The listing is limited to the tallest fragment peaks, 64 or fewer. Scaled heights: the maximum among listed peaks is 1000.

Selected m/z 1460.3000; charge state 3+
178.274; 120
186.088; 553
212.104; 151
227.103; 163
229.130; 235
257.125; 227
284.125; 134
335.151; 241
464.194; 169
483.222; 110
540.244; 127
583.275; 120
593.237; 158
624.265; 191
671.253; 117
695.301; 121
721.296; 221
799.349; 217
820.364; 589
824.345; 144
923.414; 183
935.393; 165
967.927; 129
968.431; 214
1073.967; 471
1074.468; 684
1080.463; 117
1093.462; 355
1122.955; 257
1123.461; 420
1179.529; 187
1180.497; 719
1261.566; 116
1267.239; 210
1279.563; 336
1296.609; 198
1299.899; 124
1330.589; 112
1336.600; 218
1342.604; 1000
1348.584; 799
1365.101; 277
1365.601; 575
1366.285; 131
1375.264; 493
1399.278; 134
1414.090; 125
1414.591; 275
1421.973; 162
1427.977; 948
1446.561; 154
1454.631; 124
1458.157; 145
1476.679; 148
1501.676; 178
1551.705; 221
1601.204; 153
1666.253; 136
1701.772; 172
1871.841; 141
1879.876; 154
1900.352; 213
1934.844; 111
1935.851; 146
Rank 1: GGAAPEGPNEAEVTSGKPEQEVPDAEEEKS(+79.97)VSGTDVQEEC(+57.02)R
Estimated confidence: very strong, 98%
Modifications: phosphorylation on S30 and carbamidomethylation on C40
Error: +1.8 ppm
Neutral mass: 4377.878 Da
Assigned peaks: b3 = 186.088; int PN = 212.104; int PE = 227.103; a4 = 229.130; b4 = 257.125; int PEG = 284.125; y2 = 335.151; y3 = 464.194; b6 = 483.222; b7 = 540.244; int PEQEV = 583.275; y4 = 593.237; int PEGPNE = 624.265; int PDAEEE = 671.253; y5 = 721.296; y6 = 820.364; y7 = 935.393; y17-H3PO4++ = 967.927; y17-H3PO4++ M+1 = 968.431; y19-H3PO4++ = 1073.967; y19-H3PO4++ M+1 = 1074.468; b12 = 1080.463; y9 = 1093.462; y19++ = 1122.955; y19++ M+1 = 1123.461; b13 = 1179.529; y10 = 1180.497; y11 = 1279.563; y12-H3PO4 = 1348.584; y24-H3PO4++ = 1365.101; y24-H3PO4++ M+1 = 1365.601; y24++ = 1414.090; y24++ M+1 = 1414.591; y12 = 1446.561; p-NH3+++ = 1454.631; b29-H2O++ = 1458.157; y13-H3PO4 = 1476.679; b30-H3PO4++ = 1501.676; y28-H3PO4++ = 1551.705; y17-H3PO4 = 1934.844; y17-H3PO4 M+1 = 1935.851

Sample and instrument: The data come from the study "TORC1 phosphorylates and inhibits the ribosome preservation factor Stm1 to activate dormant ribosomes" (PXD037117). The study's record names Saccharomyces cerevisiae and Homo sapiens. Recorded for this sample: extract: phosphopeptides (Fe(III)-IMAC enrichment). The mass spectrometer was Orbitrap Fusion Lumos.